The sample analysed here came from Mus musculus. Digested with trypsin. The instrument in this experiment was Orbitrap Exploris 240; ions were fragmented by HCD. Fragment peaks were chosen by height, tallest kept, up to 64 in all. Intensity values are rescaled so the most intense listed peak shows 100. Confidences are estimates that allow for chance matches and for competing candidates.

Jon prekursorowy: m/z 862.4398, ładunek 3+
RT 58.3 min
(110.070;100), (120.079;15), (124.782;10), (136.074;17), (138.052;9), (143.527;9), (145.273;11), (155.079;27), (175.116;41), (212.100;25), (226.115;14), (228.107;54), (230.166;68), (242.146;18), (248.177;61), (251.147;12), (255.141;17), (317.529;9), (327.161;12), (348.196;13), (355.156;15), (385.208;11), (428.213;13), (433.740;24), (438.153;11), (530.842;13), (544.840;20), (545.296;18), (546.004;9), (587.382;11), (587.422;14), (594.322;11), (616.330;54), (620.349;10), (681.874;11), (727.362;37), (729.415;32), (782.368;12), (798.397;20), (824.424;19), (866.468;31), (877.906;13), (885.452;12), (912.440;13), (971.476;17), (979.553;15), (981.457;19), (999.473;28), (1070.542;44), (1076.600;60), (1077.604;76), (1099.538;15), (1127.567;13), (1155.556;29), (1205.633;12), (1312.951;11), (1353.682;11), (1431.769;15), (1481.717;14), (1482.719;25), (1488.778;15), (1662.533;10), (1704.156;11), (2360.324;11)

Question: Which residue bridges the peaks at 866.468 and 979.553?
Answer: The observed gap, 113.085, agrees with the residue mass of leucine or isoleucine (L/I), 113.084.

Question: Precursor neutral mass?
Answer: It comes to 2584.298 Da, via (m/z − 1.00728) × 3.

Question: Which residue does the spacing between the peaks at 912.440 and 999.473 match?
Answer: A gap of 87.033 fits serine (S), residue mass 87.032.

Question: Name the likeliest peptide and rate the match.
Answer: RGEELAAAGGSVGPGAEPLHLAGLAER
P(correct): 99%

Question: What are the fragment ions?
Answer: 175.116 y1, 545.296 y5, 616.330 y6, 729.415 y7, 866.468 y8, 433.740 y8²⁺, 979.553 y9, 1076.600 y10, 727.362 b7, 798.397 b8, 428.213 b9²⁺, 912.440 b10, 999.473 b11, 1155.556 b13, 594.322 y11-H2O²⁺, 885.452 y19-H2O²⁺, 981.457 b11-H2O, 971.476 a11, 1127.567 a13, 212.100 int(GPG), 226.115 int(PGA), 242.146 int(LAG), 348.196 int(PLH), 355.156 int(PGAE), 110.070 immonium H, 1077.604 y10 13C